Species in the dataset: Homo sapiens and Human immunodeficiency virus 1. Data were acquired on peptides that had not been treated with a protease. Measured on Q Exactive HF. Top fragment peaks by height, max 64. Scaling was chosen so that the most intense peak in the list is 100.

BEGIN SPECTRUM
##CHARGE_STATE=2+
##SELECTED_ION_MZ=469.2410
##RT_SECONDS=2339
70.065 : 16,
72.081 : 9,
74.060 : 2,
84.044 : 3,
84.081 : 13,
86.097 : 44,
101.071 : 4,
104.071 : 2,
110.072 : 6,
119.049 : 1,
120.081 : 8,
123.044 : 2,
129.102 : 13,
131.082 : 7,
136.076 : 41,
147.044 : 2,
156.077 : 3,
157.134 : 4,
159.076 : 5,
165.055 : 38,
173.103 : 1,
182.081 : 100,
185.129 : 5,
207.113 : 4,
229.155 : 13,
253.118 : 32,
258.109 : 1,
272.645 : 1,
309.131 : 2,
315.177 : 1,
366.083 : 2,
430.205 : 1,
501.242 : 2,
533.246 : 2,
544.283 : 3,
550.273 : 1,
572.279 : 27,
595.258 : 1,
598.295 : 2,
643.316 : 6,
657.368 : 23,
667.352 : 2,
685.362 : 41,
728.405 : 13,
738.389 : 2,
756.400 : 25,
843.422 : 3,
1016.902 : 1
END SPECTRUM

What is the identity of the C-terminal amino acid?
Tyrosine, i.e. Y.

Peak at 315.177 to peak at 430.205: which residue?
Peak-to-peak difference 115.028; matches aspartate (D), residue mass 115.027.

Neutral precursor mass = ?
The calculation (m/z − 1.00728) × 2 returns 936.467 Da.

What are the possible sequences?
SARDAALAY (0.99)

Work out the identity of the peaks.
- 86.097: imm. L/I
- 131.082: a2
- 136.076: imm. Y
- 157.134: int(AL-28)
- 159.076: b2
- 182.081: y1
- 185.129: int(AL)
- 253.118: y2
- 258.109: int(DAA)
- 315.177: b3
- 430.205: b4
- 501.242: b5
- 544.283: a6
- 572.279: b6
- 657.368: a7
- 667.352: b7-18
- 685.362: b7
- 728.405: a8
- 738.389: b8-18
- 756.400: b8

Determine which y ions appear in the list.
y1 and y2.